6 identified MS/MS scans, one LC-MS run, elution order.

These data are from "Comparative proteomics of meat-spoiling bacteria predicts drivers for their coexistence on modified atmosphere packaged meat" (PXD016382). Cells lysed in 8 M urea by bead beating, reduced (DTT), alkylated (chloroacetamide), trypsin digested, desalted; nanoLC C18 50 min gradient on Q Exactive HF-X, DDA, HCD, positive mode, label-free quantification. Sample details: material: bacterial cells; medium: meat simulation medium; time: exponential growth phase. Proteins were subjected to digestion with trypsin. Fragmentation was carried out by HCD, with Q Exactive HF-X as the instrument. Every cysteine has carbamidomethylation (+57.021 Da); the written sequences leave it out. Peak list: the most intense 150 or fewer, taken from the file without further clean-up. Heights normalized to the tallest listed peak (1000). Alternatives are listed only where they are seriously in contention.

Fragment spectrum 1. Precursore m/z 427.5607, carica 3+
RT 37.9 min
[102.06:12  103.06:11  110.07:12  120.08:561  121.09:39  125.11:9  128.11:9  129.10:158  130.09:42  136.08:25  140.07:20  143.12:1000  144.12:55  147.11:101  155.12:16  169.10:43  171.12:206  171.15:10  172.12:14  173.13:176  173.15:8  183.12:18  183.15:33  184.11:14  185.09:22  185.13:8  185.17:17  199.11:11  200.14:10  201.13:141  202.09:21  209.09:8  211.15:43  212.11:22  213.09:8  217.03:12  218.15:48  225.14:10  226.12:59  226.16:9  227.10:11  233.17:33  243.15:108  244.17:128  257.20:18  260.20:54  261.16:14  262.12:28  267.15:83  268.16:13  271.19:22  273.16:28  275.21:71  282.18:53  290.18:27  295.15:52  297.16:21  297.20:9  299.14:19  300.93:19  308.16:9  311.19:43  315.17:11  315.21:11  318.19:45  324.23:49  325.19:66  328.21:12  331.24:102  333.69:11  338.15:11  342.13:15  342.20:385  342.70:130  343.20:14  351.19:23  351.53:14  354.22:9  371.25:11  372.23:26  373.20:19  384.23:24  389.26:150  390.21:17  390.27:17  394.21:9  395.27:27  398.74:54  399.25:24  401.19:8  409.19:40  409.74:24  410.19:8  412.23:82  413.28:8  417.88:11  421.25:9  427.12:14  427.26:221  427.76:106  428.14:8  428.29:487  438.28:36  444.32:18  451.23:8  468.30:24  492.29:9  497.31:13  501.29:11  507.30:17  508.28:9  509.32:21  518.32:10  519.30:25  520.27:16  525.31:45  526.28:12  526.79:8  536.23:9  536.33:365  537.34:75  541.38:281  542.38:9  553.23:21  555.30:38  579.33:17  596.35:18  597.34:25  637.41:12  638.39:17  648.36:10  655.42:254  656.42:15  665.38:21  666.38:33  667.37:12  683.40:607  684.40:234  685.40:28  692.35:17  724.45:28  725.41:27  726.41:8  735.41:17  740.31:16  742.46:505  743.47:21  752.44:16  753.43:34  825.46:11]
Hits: {"QTPEDIEAHLK": "90%"}
Modifications: none; Protein match: Z1 domain-containing protein (MX635_10170, A0AAW8RBB1); Residues: 24-34; Observed mass: 1279.660 Da
Interpreted peaks:
- 147.11: y1
- 260.20: y2
- 468.30: y4
- 597.34: y5
- 825.46: y7
- 526.28: y9^2
- 351.19: y9^3
- 129.10: y1-H2O
- 130.09: y1-NH3
- 579.33: y5-H2O
- 212.11: b2-H2O
- 213.09: b2-NH3
- 553.23: b5-H2O
- 102.06: immonium E
- 110.07: immonium H
- 351.53: y9^3 iso1
- 526.79: y9^2 iso1

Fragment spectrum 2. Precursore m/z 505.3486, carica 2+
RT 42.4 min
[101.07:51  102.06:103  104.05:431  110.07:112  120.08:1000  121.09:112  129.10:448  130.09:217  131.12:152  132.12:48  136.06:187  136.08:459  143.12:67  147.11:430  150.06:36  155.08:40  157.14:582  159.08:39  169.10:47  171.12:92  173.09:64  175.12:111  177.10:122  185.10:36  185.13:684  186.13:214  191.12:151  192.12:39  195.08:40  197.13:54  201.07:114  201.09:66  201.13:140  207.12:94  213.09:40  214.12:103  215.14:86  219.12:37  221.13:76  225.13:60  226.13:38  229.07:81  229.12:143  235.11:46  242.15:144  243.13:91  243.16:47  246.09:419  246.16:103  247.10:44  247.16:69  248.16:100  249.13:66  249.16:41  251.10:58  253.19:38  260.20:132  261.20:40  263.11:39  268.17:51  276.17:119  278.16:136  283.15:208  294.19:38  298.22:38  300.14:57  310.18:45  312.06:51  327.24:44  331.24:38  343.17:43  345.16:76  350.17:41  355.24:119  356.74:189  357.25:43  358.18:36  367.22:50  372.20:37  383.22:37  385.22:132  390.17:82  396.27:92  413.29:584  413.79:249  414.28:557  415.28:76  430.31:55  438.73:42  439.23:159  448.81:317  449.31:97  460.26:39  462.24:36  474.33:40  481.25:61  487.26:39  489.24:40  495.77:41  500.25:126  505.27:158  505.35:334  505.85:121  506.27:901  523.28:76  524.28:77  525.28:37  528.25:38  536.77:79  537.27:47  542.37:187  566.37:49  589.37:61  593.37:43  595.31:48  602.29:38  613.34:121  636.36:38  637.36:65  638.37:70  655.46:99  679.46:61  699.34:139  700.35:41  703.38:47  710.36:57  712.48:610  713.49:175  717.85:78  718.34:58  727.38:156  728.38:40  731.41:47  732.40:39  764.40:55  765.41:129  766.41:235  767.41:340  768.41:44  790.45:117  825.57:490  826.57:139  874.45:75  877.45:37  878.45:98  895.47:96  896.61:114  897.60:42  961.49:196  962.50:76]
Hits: {"LALGIKPGLK": "99%"}
Modifications: none; Observed mass: 1008.683 Da
Interpreted peaks:
- 147.11: y1
- 260.20: y2
- 414.28: y4
- 542.37: y5
- 655.46: y6
- 712.48: y7
- 356.74: y7^2
- 825.57: y8
- 413.29: y8^2
- 896.61: y9
- 448.81: y9^2
- 185.13: b2
- 298.22: b3
- 355.24: b4
- 129.10: y1-H2O
- 130.09: y1-NH3
- 396.27: y4-H2O
- 157.14: a2
- 327.24: a4
- 505.35: p^2
- 242.15: int. ALG
- 268.17: int. PGL
- 243.16: int. ALG iso1
- 261.20: y2 iso1
- 357.25: y7^2 iso1
- 413.79: y8^2 iso1
- 415.28: y4 iso1
- 449.31: y9^2 iso1
- 505.85: p^2 iso1
- 713.49: y7 iso1
- 826.57: y8 iso1

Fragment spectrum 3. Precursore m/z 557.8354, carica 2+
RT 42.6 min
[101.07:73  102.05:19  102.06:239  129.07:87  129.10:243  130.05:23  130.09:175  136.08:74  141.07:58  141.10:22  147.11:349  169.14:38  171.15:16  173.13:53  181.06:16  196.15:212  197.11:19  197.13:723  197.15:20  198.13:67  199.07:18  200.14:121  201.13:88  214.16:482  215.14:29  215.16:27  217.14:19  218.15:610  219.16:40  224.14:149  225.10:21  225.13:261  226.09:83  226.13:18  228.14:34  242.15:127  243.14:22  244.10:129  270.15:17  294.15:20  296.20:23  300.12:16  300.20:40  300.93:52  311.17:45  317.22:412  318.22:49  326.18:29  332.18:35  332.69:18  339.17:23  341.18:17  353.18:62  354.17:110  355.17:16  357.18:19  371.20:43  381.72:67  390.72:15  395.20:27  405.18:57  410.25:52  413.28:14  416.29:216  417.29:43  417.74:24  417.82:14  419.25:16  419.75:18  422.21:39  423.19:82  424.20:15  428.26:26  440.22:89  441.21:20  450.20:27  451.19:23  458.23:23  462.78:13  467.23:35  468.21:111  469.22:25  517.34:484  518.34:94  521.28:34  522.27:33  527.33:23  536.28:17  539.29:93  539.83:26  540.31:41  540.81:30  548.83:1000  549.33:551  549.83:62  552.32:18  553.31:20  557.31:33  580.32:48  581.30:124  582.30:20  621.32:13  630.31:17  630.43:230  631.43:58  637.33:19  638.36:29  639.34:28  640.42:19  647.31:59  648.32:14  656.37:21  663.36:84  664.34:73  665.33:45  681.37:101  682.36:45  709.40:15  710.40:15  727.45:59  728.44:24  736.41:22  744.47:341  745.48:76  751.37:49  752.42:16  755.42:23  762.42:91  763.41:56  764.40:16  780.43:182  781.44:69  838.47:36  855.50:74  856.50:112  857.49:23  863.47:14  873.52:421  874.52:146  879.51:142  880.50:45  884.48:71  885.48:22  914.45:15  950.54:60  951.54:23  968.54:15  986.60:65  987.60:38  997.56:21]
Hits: {"QLENLTVVAK": "99%"}
Modifications: none; Observed mass: 1113.656 Da
Interpreted peaks:
- 147.11: y1
- 218.15: y2
- 317.22: y3
- 416.29: y4
- 517.34: y5
- 630.43: y6
- 744.47: y7
- 873.52: y8
- 986.60: y9
- 242.15: b2
- 371.20: b3
- 129.10: y1-H2O
- 130.09: y1-NH3
- 200.14: y2-H2O
- 201.13: y2-NH3
- 300.20: y3-NH3
- 727.45: y7-NH3
- 855.50: y8-H2O
- 856.50: y8-NH3
- 428.26: y8-H2O^2
- 224.14: b2-H2O
- 225.13: b2-NH3
- 353.18: b3-H2O
- 354.17: b3-NH3
- 467.23: b4-H2O
- 468.21: b4-NH3
- 580.32: b5-H2O
- 581.30: b5-NH3
- 681.37: b6-H2O
- 780.43: b7-H2O
- 879.51: b8-H2O
- 950.54: b9-H2O
- 101.07: a1
- 214.16: a2
- 548.83: p-H2O^2
- 197.13: int. LT-H2O
- 215.14: int. LT
- 226.09: int. EN-H2O
- 228.14: int. NL
- 243.14: int. LE
- 244.10: int. EN
- 339.17: int. LEN-H2O
- 357.18: int. LEN
- 413.28: int. LTVV
- 458.23: int. ENLT
- 102.06: immonium E
- 198.13: int. LT-H2O iso1
- 215.16: a2 iso1
- 219.16: y2 iso1
- 226.13: b2-NH3 iso1
- 318.22: y3 iso1
- 355.17: b3-NH3 iso1
- 417.29: y4 iso1
- 469.22: b4-NH3 iso1
- 518.34: y5 iso1
- 549.33: p-H2O^2 iso1
- 549.83: p-H2O^2 iso2
- 582.30: b5-NH3 iso1
- 631.43: y6 iso1
- 728.44: y7-NH3 iso1
- 745.48: y7 iso1
- 781.44: b7-H2O iso1
- 857.49: y8-NH3 iso1
- 874.52: y8 iso1
- 951.54: b9-H2O iso1
- 987.60: y9 iso1

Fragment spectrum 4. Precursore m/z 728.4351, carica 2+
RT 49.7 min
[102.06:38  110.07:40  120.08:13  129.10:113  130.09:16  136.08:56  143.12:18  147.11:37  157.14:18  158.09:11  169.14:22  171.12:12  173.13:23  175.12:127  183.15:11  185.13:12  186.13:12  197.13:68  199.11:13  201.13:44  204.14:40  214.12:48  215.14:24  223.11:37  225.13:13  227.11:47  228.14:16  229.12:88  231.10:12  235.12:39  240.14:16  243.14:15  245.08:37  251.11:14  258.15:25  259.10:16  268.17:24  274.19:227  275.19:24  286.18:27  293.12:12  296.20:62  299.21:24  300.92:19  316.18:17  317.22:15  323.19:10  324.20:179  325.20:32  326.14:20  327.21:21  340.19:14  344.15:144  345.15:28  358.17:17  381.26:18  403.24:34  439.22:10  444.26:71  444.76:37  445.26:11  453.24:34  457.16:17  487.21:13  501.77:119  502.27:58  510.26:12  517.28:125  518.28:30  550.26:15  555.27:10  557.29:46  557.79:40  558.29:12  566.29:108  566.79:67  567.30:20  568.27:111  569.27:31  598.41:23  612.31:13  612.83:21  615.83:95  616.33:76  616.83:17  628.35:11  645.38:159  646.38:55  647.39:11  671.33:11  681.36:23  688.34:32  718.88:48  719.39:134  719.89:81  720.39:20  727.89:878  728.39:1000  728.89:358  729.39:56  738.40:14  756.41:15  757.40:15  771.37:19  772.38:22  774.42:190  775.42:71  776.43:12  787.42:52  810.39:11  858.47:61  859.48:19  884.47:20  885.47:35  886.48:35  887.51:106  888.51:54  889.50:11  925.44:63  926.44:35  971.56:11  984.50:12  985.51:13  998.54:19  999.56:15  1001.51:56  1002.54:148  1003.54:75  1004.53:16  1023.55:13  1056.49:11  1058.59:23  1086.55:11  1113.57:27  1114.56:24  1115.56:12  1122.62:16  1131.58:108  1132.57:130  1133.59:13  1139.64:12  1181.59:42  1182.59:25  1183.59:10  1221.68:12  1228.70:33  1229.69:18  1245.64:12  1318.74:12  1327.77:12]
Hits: {"KVGLSIPEDSLLGK": "90%"}
Modifications: none; Observed mass: 1454.856 Da
Interpreted peaks:
- 147.11: y1
- 204.14: y2
- 317.22: y3
- 858.47: y8
- 971.56: y9
- 1058.59: y10
- 1228.70: y12
- 1327.77: y13
- 598.41: b6
- 1139.64: b11
- 129.10: y1-H2O
- 130.09: y1-NH3
- 186.13: y2-H2O
- 299.21: y3-H2O
- 268.17: b3-NH3
- 381.26: b4-NH3
- 1122.62: b11-NH3
- 102.06: immonium E
- 859.48: y8 iso1
- 1229.69: y12 iso1
Probable co-eluting peptide: HPVVASIIEAYEK (2+, m/z 728.40): b2 235.12, y3 439.22, y4 510.26, y9 1023.55, y12 1318.74

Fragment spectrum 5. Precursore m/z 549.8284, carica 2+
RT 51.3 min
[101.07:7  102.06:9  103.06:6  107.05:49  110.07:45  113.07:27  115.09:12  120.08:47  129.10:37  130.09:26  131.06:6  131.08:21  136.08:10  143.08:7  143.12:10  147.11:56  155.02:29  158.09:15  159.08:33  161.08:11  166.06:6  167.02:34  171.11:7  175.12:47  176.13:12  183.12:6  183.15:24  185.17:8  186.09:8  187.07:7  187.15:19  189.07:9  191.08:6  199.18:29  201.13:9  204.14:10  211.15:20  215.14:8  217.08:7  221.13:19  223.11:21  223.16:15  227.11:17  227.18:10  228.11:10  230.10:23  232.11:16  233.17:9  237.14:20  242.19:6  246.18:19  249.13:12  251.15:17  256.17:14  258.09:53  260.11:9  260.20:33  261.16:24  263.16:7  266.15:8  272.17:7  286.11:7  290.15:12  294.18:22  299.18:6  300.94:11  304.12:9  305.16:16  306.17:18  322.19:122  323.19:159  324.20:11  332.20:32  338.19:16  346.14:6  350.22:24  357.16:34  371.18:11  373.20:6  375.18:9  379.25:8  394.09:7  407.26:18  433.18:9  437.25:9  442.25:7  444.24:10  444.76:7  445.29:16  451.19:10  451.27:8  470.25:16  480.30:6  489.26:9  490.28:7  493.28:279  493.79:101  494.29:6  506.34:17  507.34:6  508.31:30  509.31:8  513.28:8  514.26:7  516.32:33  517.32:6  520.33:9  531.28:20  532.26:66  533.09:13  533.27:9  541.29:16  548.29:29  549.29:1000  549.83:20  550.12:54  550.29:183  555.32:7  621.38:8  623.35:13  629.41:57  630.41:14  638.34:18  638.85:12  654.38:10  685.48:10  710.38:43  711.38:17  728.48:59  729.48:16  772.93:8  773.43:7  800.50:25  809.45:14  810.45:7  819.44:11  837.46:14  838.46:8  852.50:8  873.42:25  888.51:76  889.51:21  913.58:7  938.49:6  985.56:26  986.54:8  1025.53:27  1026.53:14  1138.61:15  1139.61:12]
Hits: {"IPCVLAIAGGK": "99%"}
Modifications: only the fixed ones; Protein match: SorC family transcriptional regulator (CKN69_00540, A0A2R7ZY99); Residues: 301-311; Observed mass: 1097.642 Da
Interpreted peaks:
- 147.11: y1
- 204.14: y2
- 261.16: y3
- 332.20: y4
- 445.29: y5
- 516.32: y6
- 629.41: y7
- 728.48: y8
- 888.51: y9
- 444.76: y9^2
- 985.56: y10
- 493.28: y10^2
- 211.15: b2
- 371.18: b3
- 470.25: b4
- 654.38: b6
- 129.10: y1-H2O
- 130.09: y1-NH3
- 183.15: a2
- 442.25: a4
- 549.83: p^2
- 186.09: int. AGG
- 256.17: int. AIA
- 299.18: int. IAGG
- 357.16: int. PCV
- 373.20: int. CVL
- 444.24: int. CVLA
- 541.29: int. PCVLA
- 493.79: y10^2 iso1
- 494.29: y10^2 iso2
- 517.32: y6 iso1
- 630.41: y7 iso1
- 729.48: y8 iso1
- 889.51: y9 iso1
Probable co-eluting peptide: TGLVHISEVSDTFIK (3+, m/z 549.31): b2 159.08, y2 260.20, b3 272.17, b6 621.38, y5 623.35, y6 710.38, y7 809.45, b8 837.46, y8 938.49, y9 1025.53, y10 1138.61

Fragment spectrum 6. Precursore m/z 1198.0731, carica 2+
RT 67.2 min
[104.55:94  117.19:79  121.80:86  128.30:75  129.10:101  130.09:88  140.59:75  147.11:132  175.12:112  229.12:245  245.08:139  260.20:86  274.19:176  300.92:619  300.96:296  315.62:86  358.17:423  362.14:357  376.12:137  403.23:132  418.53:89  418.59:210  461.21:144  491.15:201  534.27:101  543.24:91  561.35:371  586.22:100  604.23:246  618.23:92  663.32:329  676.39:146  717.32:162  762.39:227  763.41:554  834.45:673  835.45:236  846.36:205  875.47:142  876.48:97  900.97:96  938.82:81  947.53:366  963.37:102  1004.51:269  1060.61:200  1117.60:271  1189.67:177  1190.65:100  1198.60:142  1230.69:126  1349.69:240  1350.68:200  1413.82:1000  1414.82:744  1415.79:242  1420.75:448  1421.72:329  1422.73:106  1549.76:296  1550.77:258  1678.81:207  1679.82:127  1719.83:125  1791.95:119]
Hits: {"LDEMDLEEACELLASDGMLIK": "99%"}
Modifications: only the fixed ones; Observed mass: 2394.132 Da
Interpreted peaks:
- 147.11: y1
- 260.20: y2
- 561.35: y5
- 676.39: y6
- 763.41: y7
- 834.45: y8
- 947.53: y9
- 1060.61: y10
- 1189.67: y11
- 1349.69: y12
- 1420.75: y13
- 1549.76: y14
- 1678.81: y15
- 229.12: b2
- 358.17: b3
- 604.23: b5
- 717.32: b6
- 846.36: b7
- 129.10: y1-H2O
- 130.09: y1-NH3
- 586.22: b5-H2O
- 376.12: int. DEM
- 835.45: y8 iso1
- 1350.68: y12 iso1
- 1550.77: y14 iso1
- 1679.82: y15 iso1